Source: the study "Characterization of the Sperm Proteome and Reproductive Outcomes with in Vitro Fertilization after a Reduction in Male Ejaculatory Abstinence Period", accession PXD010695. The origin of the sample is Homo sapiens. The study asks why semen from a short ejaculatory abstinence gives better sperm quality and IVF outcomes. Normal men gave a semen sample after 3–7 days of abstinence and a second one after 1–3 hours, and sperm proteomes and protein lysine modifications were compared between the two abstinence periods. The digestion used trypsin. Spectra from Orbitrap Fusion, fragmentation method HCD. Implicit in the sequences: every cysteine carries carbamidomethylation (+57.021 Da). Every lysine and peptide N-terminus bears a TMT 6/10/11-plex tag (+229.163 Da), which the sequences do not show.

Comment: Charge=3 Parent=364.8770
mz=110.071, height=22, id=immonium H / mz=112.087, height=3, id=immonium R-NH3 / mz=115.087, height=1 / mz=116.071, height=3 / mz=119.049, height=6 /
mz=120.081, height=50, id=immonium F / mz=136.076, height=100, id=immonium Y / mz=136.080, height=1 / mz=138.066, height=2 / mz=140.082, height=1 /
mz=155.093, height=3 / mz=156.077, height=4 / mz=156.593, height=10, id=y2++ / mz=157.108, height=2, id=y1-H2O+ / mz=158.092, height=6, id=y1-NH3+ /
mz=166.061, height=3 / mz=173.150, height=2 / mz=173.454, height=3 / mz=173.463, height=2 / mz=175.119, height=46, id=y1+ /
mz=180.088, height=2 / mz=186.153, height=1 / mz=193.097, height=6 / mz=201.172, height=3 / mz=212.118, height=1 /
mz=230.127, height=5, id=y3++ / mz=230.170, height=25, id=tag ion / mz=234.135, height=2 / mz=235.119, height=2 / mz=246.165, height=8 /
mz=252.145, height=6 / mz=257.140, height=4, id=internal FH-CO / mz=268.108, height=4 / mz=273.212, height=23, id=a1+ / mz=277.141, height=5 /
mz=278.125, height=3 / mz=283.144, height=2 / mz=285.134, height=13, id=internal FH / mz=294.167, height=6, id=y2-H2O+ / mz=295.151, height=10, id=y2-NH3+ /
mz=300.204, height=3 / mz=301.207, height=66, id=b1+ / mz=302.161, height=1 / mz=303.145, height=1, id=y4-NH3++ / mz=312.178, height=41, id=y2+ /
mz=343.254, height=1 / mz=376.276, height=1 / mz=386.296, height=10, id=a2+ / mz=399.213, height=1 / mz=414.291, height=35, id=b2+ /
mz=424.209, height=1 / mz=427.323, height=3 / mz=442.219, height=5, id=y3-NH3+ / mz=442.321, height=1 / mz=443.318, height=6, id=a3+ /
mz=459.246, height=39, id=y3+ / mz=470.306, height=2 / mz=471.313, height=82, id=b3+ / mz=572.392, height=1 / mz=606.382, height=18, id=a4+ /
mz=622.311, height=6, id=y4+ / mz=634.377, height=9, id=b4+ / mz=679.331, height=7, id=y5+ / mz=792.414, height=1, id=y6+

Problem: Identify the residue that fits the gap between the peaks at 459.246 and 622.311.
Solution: gap=163.065; residue=tyrosine (Y); residue mass=163.063

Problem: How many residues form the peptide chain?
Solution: A total of 7 residues.

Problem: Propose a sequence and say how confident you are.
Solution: ALGYFHR, 0.99

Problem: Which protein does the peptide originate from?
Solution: Regulator of microtubule dynamics protein 1 (RMDN1, Q96DB5), residues 244 to 250.